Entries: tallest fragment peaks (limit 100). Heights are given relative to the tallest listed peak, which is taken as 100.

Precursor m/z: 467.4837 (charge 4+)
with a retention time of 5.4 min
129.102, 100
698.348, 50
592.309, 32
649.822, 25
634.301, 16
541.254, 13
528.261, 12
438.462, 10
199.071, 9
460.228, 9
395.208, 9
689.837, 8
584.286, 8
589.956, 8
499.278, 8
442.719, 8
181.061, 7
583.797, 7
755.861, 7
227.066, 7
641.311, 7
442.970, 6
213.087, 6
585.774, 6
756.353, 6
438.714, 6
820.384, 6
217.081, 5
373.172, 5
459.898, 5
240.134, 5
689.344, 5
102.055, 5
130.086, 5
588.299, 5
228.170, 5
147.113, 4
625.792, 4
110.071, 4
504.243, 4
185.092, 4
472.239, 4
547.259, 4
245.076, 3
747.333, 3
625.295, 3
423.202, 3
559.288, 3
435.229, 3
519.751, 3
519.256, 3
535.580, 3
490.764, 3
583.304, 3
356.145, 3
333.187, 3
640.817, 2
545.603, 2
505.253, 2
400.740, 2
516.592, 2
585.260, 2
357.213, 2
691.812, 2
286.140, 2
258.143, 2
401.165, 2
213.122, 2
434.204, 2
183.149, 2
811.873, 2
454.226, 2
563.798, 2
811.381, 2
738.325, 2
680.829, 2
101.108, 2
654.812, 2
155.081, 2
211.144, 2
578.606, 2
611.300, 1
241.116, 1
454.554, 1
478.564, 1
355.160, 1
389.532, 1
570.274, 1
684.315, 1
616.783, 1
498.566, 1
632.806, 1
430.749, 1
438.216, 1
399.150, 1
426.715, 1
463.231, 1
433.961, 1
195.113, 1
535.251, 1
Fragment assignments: 101.108 -> Imm-K; 102.055 -> Imm-E; 110.071 -> Imm-H; 129.102 -> y1-H2O; 130.086 -> y1-NH3; 147.113 -> y1; 185.092 -> int. DP-CO; 211.144 -> b2-NH3; 213.087 -> int. DP; 217.081 -> int. ED-CO; 227.066 -> int. ED-H2O; 228.170 -> b2; 245.076 -> int. ED; 258.143 -> y2-NH3; 333.187 -> y8^3+; 355.160 -> int. KED-H2O; 357.213 -> b3; 373.172 -> int. KED; 395.208 -> y10^3+; 399.150 -> int. PDGE; 430.749 -> y7^2+; 442.719 -> y15^4+; 442.970 -> y15^4+ isotope; 454.226 -> b4-H2O; 463.231 -> parent-NH3^4+; 472.239 -> b4; 490.764 -> y8-NH3^2+; 499.278 -> y8^2+; 504.243 -> y13^3+; 547.259 -> y14^3+; 563.798 -> y9^2+; 583.304 -> y10-H2O^2+; 583.797 -> y10-NH3^2+; 589.956 -> y15^3+; 592.309 -> y10^2+; 640.817 -> y11-H2O^2+; 641.311 -> y11-NH3^2+; 649.822 -> y11^2+; 684.315 -> b6; 689.344 -> y12-H2O^2+; 689.837 -> y12-NH3^2+; 698.348 -> y12^2+; 755.861 -> y13^2+; 811.381 -> y14-H2O^2+; 811.873 -> y14-NH3^2+; 820.384 -> y14^2+
Likeliest peptide: VKEDPDGEHARRAMQK [0.90]
Elemental formula: C76H127N27O26S
Calculated mass: 1865.9166 Da
Error: -5.8 ppm
Explained intensity: 66%
Bonds covered: 10 of 15
Species: Homo sapiens

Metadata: This sample is of Homo sapiens origin. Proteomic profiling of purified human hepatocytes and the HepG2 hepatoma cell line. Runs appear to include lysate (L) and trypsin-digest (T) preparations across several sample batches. Experimental condition: method: Q Exactive, LC-MS/MS. Proteins were subjected to digestion with trypsin. Precursor fragmentation: HCD.